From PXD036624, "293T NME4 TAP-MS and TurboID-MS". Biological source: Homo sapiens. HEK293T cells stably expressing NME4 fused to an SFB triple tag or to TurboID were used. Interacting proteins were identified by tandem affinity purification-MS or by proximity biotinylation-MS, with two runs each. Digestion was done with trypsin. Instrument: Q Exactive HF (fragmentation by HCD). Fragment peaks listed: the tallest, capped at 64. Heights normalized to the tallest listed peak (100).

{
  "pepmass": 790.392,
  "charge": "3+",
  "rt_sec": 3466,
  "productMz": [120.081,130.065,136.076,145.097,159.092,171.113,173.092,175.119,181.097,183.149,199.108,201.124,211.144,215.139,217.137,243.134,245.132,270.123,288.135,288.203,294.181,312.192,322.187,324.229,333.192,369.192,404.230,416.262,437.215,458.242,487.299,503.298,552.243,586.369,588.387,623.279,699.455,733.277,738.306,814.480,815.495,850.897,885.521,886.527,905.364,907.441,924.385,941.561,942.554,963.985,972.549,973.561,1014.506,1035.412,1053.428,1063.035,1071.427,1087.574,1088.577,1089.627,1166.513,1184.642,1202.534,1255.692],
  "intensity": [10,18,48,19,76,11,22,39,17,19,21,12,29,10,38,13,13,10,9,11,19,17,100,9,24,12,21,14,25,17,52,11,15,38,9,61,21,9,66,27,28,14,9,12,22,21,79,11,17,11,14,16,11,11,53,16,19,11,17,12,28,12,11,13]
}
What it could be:
  MLPTIIADNAGYDSADLVAQLR with a sodium ion in place of a proton (+21.982 Da); the site is not settled | 0.90
Source protein: T-complex protein 1 subunit beta (CCT2, P78371)
Location: 445-466
Organism: Homo sapiens
Peak assignments:
| m/z | ion |
|---|---|
| 175.12 | y1 |
| 288.20 | y2 |
| 416.26 | y3 |
| 487.30 | y4 |
| 586.37 | y5 |
| 699.46 | y6 |
| 814.48 | y7 |
| 885.52 | y8 |
| 972.55 | y9 |
| 1087.57 | y10 |
| 850.90 | y16²⁺ |
| 907.44 | y17²⁺ |
| 963.99 | y18²⁺ |
| 1014.51 | y19²⁺ |
| 1063.04 | y20²⁺ |
| 245.13 | b2 |
| 217.14 | a2 |
| 294.18 | int LPT-H2O |
| 312.19 | int LPT |
| 136.08 | imm Y |
| 973.56 | y9 iso1 |